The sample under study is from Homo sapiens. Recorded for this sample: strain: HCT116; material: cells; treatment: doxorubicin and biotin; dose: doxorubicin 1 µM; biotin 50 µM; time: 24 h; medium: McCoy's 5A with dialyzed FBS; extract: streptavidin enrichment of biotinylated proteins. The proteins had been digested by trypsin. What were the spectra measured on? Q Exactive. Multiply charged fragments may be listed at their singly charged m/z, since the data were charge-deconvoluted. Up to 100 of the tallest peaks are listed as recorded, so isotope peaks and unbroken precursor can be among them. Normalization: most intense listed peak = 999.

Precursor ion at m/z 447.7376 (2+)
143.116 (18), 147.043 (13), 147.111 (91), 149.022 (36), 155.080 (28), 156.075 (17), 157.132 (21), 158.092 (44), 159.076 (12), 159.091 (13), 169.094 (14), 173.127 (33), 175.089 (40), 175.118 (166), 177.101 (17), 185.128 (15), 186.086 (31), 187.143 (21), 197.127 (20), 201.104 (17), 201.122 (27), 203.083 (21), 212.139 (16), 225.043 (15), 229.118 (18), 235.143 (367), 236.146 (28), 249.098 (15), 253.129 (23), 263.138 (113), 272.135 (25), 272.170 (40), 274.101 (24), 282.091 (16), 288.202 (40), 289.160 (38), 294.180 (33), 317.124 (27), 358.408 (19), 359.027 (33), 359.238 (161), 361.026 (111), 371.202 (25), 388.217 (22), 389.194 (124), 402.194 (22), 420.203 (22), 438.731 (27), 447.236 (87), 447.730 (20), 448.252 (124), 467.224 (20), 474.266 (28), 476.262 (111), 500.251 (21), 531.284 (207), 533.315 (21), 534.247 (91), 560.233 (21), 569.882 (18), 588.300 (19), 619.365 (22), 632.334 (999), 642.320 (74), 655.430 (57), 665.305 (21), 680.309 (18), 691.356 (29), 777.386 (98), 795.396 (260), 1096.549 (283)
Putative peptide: VYTGDALR
Match confidence: 99%
Molecular formula: C39H63N11O13
Calculated mass: 893.4607 Da
Precursor mass error: -0.0 ppm
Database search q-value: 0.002
Taxon: Homo sapiens
Termini: one end was not made by the enzyme
Order not shown by the fragments: none
Ion assignments:
157.132 → internal AL-CO
158.092 → y1-NH3
159.076 → internal TG
175.118 → y1
185.128 → internal AL
235.143 → a2
236.146 → a2 isotope
263.138 → b2
274.101 → internal TGD
288.202 → y2
359.238 → y3
389.194 → y7-H2O++
438.731 → p-H2O++
474.266 → y4
531.284 → y5
632.334 → y6
777.386 → y7-H2O
795.396 → y7